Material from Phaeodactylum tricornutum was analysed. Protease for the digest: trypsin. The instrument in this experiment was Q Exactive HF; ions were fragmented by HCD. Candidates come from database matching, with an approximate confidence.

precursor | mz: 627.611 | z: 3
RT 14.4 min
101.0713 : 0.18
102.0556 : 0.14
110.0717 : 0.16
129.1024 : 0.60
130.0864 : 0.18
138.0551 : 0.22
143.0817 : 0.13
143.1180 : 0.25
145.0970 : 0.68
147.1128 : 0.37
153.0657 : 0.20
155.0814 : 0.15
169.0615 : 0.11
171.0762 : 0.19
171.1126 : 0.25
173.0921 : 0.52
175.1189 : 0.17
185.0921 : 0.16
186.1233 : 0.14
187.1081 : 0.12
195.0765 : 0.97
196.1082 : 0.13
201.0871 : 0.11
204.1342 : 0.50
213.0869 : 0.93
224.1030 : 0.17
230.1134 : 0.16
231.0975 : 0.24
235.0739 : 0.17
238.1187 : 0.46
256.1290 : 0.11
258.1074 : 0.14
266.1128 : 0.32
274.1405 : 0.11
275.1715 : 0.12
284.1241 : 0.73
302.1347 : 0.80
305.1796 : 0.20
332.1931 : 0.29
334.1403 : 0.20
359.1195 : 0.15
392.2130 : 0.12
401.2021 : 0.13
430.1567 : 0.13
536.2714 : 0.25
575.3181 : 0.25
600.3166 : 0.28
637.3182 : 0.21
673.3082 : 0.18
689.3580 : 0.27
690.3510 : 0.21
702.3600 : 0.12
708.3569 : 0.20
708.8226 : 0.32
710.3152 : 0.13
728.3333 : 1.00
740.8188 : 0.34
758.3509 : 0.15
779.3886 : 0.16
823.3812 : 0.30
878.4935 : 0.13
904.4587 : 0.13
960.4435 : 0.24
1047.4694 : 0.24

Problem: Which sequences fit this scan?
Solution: (ac)-STAVAM(ox)NTSHDATGSSTGK
Certainty: probable

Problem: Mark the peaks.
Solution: y1 = 147.1128; y2 = 204.1342; y3 = 305.1796; y4 = 392.2130; y6 = 536.2714; y7 = 637.3182; y8 = 708.3569; y9 = 823.3812; y10 = 960.4435; y11 = 1047.4694; y15 2+ = 740.8188; b2 = 231.0975; b3 = 302.1347; b4 = 401.2021; y1-H2O = 129.1024; y1-NH3 = 130.0864; y2-H2O = 186.1233; y2-NH3 = 187.1081; y8-H2O = 690.3510; y15-CH4SO 2+ = 708.8226; b2-H2O = 213.0869; b3-H2O = 284.1241; a1 = 102.0556; a3 = 274.1405; internal-ATG = 230.1134; imm. H = 110.0717

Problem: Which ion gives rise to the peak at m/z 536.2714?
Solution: The ion at m/z 536.2714 is y6, corresponding to the last 6 residues (GSSTGK), charge 1+.

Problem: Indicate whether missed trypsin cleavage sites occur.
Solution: Zero missed sites.

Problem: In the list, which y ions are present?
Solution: y1, y2, y3, y4, y6, y7, y8, y9, y10, y11 and y15.

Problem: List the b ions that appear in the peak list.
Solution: b2, b3 and b4.